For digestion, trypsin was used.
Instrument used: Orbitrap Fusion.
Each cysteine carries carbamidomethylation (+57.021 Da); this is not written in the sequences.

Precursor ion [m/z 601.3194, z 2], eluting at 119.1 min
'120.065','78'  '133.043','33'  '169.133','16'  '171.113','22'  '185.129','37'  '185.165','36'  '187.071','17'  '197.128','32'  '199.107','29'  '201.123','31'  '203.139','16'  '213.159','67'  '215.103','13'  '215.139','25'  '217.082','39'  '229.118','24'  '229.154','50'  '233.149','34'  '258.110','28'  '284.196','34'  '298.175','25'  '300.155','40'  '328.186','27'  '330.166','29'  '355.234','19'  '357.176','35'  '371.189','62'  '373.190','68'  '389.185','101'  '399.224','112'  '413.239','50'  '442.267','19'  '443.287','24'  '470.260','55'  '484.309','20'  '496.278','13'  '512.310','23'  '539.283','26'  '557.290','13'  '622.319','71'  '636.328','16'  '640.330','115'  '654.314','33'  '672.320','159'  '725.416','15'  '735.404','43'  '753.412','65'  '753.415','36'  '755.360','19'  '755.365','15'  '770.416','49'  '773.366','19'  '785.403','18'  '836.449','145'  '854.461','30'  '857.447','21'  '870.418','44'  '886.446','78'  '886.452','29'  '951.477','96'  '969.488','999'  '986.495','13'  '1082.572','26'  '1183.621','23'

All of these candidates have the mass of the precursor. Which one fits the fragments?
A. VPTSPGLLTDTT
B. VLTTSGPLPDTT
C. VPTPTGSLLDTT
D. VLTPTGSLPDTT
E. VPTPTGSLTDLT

E, i.e. VPTPTGSLTDLT. b and y ions with a match: 5 for A, 3 for B, 7 for C, 4 for D and 10 for E.

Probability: 0.98
Fragment ions: y1+ (120.07) | y2+ (233.15) | b2+ (197.13) | b3+ (298.18) | b5+ (496.28) | b7+ (640.33) | b8+ (753.42) | b9+ (854.46) | b10+ (969.49) | b11+ (1082.57) | y2-H2O+ (215.14) | y3-H2O+ (330.17) | y9-H2O+ (886.45) | b7-H2O+ (622.32) | b8-H2O+ (735.40) | b9-H2O+ (836.45) | b10-H2O+ (951.48) | a2+ (169.13) | a8+ (725.42) | internal PT-CO (171.11) | internal PT (199.11) | internal SL (201.12) | internal TD (217.08) | internal DL (229.12) | internal TPT (300.16) | internal TPTG (357.18) | internal PTGSLT (557.29)